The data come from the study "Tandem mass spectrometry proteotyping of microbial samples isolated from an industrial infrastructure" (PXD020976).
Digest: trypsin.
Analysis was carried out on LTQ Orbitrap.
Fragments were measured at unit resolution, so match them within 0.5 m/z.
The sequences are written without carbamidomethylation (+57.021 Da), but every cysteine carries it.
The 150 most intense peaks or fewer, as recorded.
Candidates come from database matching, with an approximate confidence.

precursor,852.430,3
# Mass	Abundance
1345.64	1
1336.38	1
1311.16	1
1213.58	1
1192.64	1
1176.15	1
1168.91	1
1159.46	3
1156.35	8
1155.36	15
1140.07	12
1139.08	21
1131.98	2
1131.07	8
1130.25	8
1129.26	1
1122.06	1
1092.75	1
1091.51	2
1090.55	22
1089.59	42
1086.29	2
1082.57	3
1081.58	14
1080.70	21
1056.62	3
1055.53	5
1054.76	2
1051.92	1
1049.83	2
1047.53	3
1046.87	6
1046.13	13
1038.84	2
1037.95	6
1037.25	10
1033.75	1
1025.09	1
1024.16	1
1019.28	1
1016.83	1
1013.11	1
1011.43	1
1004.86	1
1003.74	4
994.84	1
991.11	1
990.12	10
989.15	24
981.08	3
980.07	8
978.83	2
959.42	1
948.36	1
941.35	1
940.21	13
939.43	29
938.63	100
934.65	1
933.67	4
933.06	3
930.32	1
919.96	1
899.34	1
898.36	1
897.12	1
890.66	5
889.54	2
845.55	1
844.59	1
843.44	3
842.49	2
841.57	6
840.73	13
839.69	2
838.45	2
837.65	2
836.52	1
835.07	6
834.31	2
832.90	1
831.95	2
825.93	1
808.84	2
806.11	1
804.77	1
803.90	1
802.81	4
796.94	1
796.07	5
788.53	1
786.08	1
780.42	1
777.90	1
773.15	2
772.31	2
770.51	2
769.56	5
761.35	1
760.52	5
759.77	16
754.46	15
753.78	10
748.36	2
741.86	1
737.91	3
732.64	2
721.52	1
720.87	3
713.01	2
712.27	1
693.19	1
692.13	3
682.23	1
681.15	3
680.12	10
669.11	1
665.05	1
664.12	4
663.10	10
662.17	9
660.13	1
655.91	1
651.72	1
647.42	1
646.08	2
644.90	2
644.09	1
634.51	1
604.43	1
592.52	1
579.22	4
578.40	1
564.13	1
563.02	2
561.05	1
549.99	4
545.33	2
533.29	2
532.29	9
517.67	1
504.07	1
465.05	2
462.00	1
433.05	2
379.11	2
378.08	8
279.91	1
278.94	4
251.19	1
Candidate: MFVSNTPGMQTAVNGFLIDTGAKR
Probability: 0.99
Lower-ranked matches: nothing close
Chemical formula: C111H179N31O34S2
Calculated monoisotopic mass: 2554.2672 Da
Explained intensity: 42%
Precursor neutral mass: 2554.268 Da
Order taken from the database: M1-F2, P7-M9, Q10-D19, T20-R24
Identified fragments:
| m/z | ion |
|---|---|
| 278.94 | b2 |
| 378.08 | b3 |
| 379.11 | b3 iso1 |
| 465.05 | b4 |
| 532.29 | y5 |
| 533.29 | y5 iso1 |
| 579.22 | b5 |
| 662.17 | b6-H2O |
| 663.10 | b6-NH3 |
| 664.12 | b6-NH3 iso1 |
| 680.12 | b6 |
| 681.15 | b6 iso1 |
| 796.07 | y15^2+ |
| 938.63 | y18^2+ |
| 989.15 | y19^2+ |
| 1046.13 | y20^2+ |
| 1080.70 | y21-H2O^2+ |
| 1089.59 | y21^2+ |
| 1130.25 | y22-H2O^2+ |
| 1139.08 | y22^2+ |